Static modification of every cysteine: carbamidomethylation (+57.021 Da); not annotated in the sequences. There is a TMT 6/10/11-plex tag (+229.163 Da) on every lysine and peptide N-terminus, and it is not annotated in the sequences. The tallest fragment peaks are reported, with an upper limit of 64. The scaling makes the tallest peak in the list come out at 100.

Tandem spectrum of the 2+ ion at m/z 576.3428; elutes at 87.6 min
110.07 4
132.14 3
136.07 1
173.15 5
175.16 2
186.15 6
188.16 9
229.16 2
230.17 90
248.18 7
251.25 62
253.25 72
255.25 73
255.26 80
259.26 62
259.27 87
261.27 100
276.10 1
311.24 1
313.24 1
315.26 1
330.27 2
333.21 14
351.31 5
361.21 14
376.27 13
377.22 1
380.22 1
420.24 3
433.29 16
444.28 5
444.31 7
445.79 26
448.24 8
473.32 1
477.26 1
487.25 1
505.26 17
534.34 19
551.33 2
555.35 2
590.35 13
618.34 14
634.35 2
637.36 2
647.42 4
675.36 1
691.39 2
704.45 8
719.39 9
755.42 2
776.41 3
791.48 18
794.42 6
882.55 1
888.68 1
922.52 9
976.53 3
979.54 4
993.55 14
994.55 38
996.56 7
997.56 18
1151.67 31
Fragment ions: 376.27 [y(1) +K], 433.29 [y(2) +G], 534.34 [y(3) +T], 647.42 [y(4) +L], 704.45 [y(5) +G], 791.48 [y(6) +S], 361.21 [b(1) +M], 448.24 [b(2) +S], 505.26 [b(3) +G], 618.34 [b(4) +L], 719.39 [b(5) +T], 776.41 [b(6) +G], 487.25 [b(3)-H2O], 333.21 [a(1)], 420.24 [a(2)], 477.26 [a(3)], 590.35 [a(4)], 691.39 [a(5)], 1151.67 [parent], 230.17 [intact tag]
Assignment: MSGLTGK (prob. 99%)
Precursor mass error: -6.5 ppm
Share of listed intensity explained: 29%
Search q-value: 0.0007
Protein: Uncharacterized protein (MGAL_10B064227, A0A8B6HLY7)
Location: 394-400
Organism: Mytilus galloprovincialis
Order not fixed by the main ion series: none

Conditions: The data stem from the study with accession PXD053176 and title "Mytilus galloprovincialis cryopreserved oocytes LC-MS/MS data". The sample was sourced from Mytilus galloprovincialis. Enzymatic digestion was performed using trypsin. MS/MS acquired on LTQ Orbitrap Elite.